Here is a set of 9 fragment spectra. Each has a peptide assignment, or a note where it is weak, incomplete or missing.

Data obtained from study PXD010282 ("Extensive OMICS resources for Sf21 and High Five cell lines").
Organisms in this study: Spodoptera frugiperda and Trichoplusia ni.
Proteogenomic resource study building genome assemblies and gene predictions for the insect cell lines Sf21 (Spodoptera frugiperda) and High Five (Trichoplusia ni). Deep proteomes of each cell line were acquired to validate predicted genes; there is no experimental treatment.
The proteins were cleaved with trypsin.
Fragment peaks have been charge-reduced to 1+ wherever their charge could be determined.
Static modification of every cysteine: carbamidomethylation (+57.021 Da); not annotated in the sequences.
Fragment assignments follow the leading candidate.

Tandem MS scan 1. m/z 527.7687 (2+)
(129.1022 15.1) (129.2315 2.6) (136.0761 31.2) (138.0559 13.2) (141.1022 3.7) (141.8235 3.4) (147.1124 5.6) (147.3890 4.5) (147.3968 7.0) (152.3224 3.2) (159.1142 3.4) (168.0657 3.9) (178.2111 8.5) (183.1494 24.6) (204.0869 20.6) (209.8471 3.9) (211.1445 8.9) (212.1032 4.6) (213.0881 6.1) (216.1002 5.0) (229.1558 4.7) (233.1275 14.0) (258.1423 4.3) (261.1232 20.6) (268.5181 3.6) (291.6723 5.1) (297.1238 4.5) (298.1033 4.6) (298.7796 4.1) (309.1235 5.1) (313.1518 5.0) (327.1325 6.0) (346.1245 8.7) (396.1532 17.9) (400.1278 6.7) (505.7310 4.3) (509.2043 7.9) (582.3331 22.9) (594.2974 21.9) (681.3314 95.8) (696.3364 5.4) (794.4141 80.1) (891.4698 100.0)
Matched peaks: y(5) = 594.30; y(6) = 681.33; y(7) = 794.41; y(8) = 891.47; b(2) = 261.12; a(2) = 233.13; internal PL-CO = 183.15; internal PL = 211.14; internal LSG = 258.14; immonium Y = 136.08
What it could be:
1. YPLSGQFSR [75%]
2. other [25%]

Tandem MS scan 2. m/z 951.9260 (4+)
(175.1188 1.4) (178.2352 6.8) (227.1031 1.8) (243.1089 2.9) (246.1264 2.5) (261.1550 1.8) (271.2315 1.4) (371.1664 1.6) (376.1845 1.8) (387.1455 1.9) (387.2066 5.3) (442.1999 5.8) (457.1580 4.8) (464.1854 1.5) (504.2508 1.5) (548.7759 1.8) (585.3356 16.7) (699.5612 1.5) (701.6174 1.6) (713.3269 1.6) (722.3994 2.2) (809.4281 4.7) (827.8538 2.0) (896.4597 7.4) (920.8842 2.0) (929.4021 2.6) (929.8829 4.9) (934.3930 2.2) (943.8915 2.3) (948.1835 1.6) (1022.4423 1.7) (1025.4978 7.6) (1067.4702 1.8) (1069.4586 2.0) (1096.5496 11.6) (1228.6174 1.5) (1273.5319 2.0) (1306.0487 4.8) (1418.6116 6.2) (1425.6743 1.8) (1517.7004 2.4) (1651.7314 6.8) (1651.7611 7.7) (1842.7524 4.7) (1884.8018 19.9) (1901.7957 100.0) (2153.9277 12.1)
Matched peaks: y(1) = 175.12; y(5) = 585.34; y(6) = 722.40; y(7) = 809.43; y(8) = 896.46; y(9) = 1025.50; y(10) = 1096.55; y(10)++ = 548.78; y(13) = 1425.67; y(15) = 1651.76; b(2) = 243.11; b(3) = 371.17; b(4) = 442.20; b(12)++ = 713.33; b(14)++ = 827.85; b(18) = 2153.93; y(9)-H2O++ = 504.25; y(19)-NH3++ = 1067.47; internal PEDD = 457.16
What it could be:
1. NQQAISHFM[Oxidation]QSHNDIQEEPEDDVAESSHPALER [90%]
Modifications: oxidation on M9 | Precursor mass error: +0.8 ppm | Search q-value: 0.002 | Protein match: HBS1-like protein (LOC113492864, A0A7E5VDL7) | Order not fixed by the main ion series: N1-Q2, I5-H12, N13-D14, I15-E18, P19-E20, D21-V23, P29-E32

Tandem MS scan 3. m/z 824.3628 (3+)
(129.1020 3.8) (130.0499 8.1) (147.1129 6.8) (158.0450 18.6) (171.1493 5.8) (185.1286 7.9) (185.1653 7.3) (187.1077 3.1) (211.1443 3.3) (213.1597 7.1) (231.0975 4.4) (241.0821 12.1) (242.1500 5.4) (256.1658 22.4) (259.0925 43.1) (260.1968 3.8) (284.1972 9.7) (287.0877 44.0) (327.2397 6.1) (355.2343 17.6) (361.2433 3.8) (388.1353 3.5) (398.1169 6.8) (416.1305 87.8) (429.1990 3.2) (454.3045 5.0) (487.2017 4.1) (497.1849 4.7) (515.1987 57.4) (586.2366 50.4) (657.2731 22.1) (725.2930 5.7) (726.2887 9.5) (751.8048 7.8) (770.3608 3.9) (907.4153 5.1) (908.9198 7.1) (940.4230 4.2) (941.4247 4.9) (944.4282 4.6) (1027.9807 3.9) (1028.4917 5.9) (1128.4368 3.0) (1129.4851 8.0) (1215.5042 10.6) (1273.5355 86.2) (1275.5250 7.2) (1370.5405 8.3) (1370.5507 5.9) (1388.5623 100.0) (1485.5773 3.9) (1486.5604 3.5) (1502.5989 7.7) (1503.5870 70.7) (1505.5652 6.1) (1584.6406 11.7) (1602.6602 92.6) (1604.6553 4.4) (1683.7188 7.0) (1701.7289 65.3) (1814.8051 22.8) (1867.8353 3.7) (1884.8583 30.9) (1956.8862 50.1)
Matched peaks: no assignments
What it could be: unidentified

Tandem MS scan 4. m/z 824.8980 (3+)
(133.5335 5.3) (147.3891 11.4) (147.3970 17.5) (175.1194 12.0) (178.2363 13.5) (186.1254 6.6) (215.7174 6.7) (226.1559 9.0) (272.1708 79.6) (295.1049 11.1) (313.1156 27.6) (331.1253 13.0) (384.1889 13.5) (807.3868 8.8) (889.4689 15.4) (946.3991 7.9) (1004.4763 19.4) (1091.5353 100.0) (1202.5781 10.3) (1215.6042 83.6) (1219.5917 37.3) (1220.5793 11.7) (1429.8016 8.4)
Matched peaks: no assignments
What it could be: no reliable match

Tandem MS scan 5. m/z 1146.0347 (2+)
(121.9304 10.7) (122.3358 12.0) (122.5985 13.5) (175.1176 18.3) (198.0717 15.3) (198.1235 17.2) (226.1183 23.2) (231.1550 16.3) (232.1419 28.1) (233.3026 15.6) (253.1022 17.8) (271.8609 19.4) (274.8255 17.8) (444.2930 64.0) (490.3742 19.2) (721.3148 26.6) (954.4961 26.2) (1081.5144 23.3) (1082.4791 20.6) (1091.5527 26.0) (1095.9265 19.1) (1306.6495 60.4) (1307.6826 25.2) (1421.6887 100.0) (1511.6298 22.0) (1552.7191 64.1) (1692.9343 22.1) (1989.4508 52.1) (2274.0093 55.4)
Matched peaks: no assignments
What it could be: no confident match

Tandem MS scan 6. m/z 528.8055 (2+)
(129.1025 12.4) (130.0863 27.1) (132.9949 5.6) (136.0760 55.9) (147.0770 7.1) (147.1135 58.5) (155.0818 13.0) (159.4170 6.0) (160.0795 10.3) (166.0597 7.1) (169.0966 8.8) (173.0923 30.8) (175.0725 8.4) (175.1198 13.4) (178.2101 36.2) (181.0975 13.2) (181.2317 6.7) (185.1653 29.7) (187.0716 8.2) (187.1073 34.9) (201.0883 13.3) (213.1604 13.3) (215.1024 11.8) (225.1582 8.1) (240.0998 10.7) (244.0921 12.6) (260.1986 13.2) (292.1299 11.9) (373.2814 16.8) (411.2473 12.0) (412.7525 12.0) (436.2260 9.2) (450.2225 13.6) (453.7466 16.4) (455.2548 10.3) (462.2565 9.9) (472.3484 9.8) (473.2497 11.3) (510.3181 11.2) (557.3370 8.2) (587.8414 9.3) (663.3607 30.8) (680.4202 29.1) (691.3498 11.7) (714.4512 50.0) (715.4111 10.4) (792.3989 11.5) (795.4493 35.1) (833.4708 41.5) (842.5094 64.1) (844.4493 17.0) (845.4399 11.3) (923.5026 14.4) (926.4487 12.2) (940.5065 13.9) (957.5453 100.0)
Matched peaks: y(1) = 147.11; y(2) = 260.20; y(3) = 373.28; y(4) = 472.35; y(6) = 714.45; y(7) = 842.51; y(8) = 957.55; b(2) = 215.10; y(1)-H2O = 129.10; y(1)-NH3 = 130.09; y(8)-NH3 = 940.51; a(2) = 187.11
What it could be:
1. VDQNQVLIK [98%]
Modifications: none | Precursor mass error: -1.0 ppm | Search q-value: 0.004 | Protein match: alpha-1,2-Mannosidase (LOC113508487, A0A7E5X3X8) | Order not fixed by the main ion series: N4-Q5

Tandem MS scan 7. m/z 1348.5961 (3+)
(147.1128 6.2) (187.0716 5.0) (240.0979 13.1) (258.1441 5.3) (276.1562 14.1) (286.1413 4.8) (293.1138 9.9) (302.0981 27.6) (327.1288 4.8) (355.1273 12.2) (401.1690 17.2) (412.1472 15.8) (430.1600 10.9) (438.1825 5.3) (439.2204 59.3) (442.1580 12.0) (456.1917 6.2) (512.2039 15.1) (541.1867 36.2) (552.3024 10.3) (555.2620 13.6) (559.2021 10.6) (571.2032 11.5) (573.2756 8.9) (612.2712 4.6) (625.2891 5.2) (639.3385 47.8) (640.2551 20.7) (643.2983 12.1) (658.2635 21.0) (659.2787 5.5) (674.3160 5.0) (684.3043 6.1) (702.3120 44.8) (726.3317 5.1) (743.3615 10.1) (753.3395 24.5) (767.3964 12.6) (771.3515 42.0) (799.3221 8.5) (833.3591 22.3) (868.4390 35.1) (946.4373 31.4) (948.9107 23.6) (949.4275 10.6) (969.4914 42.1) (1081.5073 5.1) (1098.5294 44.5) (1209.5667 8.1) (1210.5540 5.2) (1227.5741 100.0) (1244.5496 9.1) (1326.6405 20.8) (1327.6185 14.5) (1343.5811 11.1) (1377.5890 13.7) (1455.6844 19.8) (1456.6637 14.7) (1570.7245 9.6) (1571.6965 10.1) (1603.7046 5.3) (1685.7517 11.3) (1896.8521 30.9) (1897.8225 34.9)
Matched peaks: y(1) = 147.11; y(2) = 276.16; y(3) = 439.22; y(4) = 552.30; y(5) = 639.34; y(6) = 767.40; y(7) = 868.44; y(8) = 969.49; y(9) = 1098.53; y(10) = 1227.57; y(11) = 1326.64; y(12) = 1455.68; y(13) = 1570.72; y(16) = 1896.85; y(16)++ = 948.91; b(4) = 430.16; b(5) = 559.20; b(6) = 658.26; b(7) = 771.35; b(12) = 1244.55; b(15) = 1603.70; y(2)-H2O = 258.14; y(9)-NH3 = 1081.51; y(10)-H2O = 1209.57; y(10)-NH3 = 1210.55; b(2)-H2O = 240.10; b(3)-H2O = 355.13; b(4)-H2O = 412.15; b(5)-H2O = 541.19; b(6)-H2O = 640.26; b(7)-H2O = 753.34; a(7) = 743.36; internal GE = 187.07; internal GEV = 286.14; internal YE = 293.11; internal DGE = 302.10; internal NPD = 327.13; internal DGEV = 401.17; internal PDND = 442.16; internal PDNDE = 571.20; internal PMGSTV = 573.28
What it could be:
1. EQDGEVLPMGSTVEMLSTENPDNDEVEETTQSIYEK [99%]
Modifications: none | Precursor mass error: -0.2 ppm | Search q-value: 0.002 | Protein match: DNA replication licensing factor MCM3 (LOC113493407, A0A7E5VFW3) | Order not fixed by the main ion series: E1-G4, P8-T12, V13-M15, L16-N20, P21-N23

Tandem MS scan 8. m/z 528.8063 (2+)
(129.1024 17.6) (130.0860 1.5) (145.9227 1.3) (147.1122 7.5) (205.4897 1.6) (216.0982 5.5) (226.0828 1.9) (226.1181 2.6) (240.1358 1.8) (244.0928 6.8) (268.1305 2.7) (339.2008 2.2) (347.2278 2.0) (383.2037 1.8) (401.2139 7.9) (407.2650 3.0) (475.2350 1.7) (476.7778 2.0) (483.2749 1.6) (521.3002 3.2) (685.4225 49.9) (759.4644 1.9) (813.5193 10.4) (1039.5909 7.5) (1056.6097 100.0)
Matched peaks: y(1) = 147.11; y(3) = 347.23; y(6) = 685.42; y(7) = 813.52; y(7)++ = 407.27; b(2) = 244.09; y(1)-H2O = 129.10; y(1)-NH3 = 130.09; b(2)-H2O = 226.08; b(4)-H2O++ = 226.12; a(2) = 216.10; p = 1056.61; internal PQI = 339.20
What it could be:
1. NEKPQITVK [85%]
2. other [15%]
Modifications: none | Precursor mass error: +0.5 ppm | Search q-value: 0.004 | Protein match: Constitutive coactivator of PPAR-gamma-like protein 1 isoform X1 (LOC113502610, A0A7E5WH63) | Order not fixed by the main ion series: N1-E2, P4-I6, T7-V8

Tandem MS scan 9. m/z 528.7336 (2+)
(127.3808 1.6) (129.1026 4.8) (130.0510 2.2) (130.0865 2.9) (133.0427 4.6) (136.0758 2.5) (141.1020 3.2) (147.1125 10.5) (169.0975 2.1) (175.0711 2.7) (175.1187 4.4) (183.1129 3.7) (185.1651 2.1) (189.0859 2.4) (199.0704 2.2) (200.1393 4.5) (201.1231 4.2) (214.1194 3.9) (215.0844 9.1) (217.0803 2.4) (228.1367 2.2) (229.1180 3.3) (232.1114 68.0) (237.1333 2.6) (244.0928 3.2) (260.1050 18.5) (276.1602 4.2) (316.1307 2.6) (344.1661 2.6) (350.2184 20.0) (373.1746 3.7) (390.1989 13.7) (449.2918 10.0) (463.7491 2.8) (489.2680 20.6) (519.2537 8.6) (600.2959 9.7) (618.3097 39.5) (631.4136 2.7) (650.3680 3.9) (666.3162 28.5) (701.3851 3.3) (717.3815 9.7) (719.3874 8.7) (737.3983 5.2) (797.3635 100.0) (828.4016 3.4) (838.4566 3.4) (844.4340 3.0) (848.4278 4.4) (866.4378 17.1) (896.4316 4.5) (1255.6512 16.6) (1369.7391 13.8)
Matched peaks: y(1) = 175.12; y(4) = 519.25; y(5) = 666.32; y(6) = 797.36; y(7) = 896.43; b(2) = 260.11; a(1) = 133.04; a(2) = 232.11; internal NE = 244.09
What it could be:
1. CVMFNETR [85%]
2. other [15%]
Modifications: only the fixed ones | Precursor mass error: -0.2 ppm | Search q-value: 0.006 | Protein match: 28S ribosomal protein S30, mitochondrial (LOC113503435, A0A7E5WKH0) | Order not fixed by the main ion series: N5-T7